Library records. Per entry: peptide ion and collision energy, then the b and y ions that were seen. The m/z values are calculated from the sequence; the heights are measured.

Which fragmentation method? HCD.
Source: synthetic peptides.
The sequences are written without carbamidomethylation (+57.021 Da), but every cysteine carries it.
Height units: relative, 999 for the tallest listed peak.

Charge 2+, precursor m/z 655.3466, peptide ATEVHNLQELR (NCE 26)
173.092	109	b2
175.119	162	y1
288.203	403	y2
302.135	358	b3
383.198	29	b7²⁺
401.203	113	b4
417.246	108	y3
447.227	8	b8²⁺
455.249	786	y7²⁺
504.783	606	y8²⁺
511.749	11	b9²⁺
538.262	307	b5
545.304	201	y4
569.304	451	y9²⁺
619.828	293	y10²⁺
652.305	175	b6
658.388	287	y5
765.389	123	b7
772.431	784	y6
893.448	95	b8
909.490	999	y7
1008.559	193	y8
1022.490	233	b9
1135.574	60	b10
1137.601	109	y9

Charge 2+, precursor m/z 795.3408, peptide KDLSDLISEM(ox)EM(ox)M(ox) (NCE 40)
166.053	999	y1
244.129	276	b2
313.089	409	y2
357.213	182	b3
444.245	83	b4
559.272	211	b5
589.167	48	y4
672.356	226	b6
785.440	130	b7
872.472	39	b8
1001.515	39	b9
1148.550	23	b10

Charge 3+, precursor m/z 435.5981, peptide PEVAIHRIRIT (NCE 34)
120.066	25	y1
227.103	259	b2
233.150	12	y2
324.179	2	b6²⁺
326.171	29	b3
329.722	10	y5²⁺
389.251	26	y3
397.208	15	b4
398.251	51	y6²⁺
454.793	60	y7²⁺
458.772	9	b8²⁺
490.312	289	y8²⁺
502.335	59	y4
536.822	12	b9²⁺
539.846	807	y9²⁺
604.367	999	y10²⁺
658.436	7	y5
795.495	10	y6
908.579	3	y7
979.616	4	y8

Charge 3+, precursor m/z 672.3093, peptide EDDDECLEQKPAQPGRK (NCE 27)
147.113	8	y1
229.148	67	y4²⁺
245.077	156	b2
293.177	7	y5²⁺
360.104	62	b3
360.235	10	y3
377.222	303	y7²⁺
441.269	269	y8²⁺
457.288	419	y4
475.131	46	b4
505.299	209	y9²⁺
569.820	579	y10²⁺
585.347	102	y5
604.173	35	b5
626.362	609	y11²⁺
656.384	85	y6
706.377	999	y12²⁺
753.437	617	y7
764.204	25	b6
770.899	399	y13²⁺
828.412	285	y14²⁺
877.288	21	b7
881.532	35	y8
885.926	516	y15²⁺
934.908	24	b16²⁺
943.439	178	y16²⁺
1006.331	19	b8
1009.590	25	y9
1134.389	17	b9
1138.633	18	y10
1262.484	7	b10

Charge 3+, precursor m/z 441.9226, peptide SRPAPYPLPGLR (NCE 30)
175.119	51	y1
206.619	6	b4²⁺
221.642	64	y4²⁺
244.140	16	b2
255.145	170	b5²⁺
326.711	20	y6²⁺
336.677	15	b6²⁺
341.193	4	b3
345.224	26	y3
385.203	49	b7²⁺
412.230	261	b4
441.745	4	b8²⁺
442.277	999	y4
509.283	30	b5
555.361	53	y5
652.414	251	y6
672.346	492	b6
882.483	15	b8

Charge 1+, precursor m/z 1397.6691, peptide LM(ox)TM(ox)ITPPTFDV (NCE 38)
118.086	9	y1
233.113	62	y2
261.127	223	b2
362.174	285	b3
380.182	93	y3
481.229	40	y4
509.210	66	b4
578.282	313	y5
675.335	999	y6
776.383	10	y7

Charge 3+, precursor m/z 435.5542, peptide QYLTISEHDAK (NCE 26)
147.113	399	y1
218.150	629	y2
333.177	138	y3
343.659	410	y6²⁺
400.201	390	y7²⁺
405.213	92	b3
450.725	816	y8²⁺
470.236	313	y4
507.267	468	y9²⁺
588.798	130	y10²⁺
599.278	169	y5
686.310	999	y6
799.394	234	y7
900.442	150	y8

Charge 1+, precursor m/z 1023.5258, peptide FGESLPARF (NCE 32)
421.172	72	b4
490.277	141	y4
603.361	63	y5
690.393	359	y6
858.447	170	b8
876.457	999	y8

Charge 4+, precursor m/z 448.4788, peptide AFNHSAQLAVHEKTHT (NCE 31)
120.066	177	y1
129.066	22	y2²⁺
219.113	207	b2
257.124	442	y2
308.163	33	y8³⁺
314.646	98	b6²⁺
345.858	29	y9³⁺
358.172	174	y3
376.688	999	y6²⁺
378.675	47	b7²⁺
426.222	437	y7²⁺
435.217	50	b8²⁺
461.741	531	y8²⁺
470.215	32	b4
486.267	247	y4
486.920	530	y13³⁺
518.283	531	y9²⁺
524.934	613	y14³⁺
557.247	243	b5
573.957	453	y15³⁺
582.312	141	y10²⁺
615.310	619	y5
617.831	237	y11²⁺
628.284	236	b6
653.320	112	b12²⁺
661.347	568	y12²⁺
729.876	219	y13²⁺
752.369	770	y6
756.342	215	b7
851.437	273	y7
869.426	184	b8
922.474	167	y8
1035.558	33	y9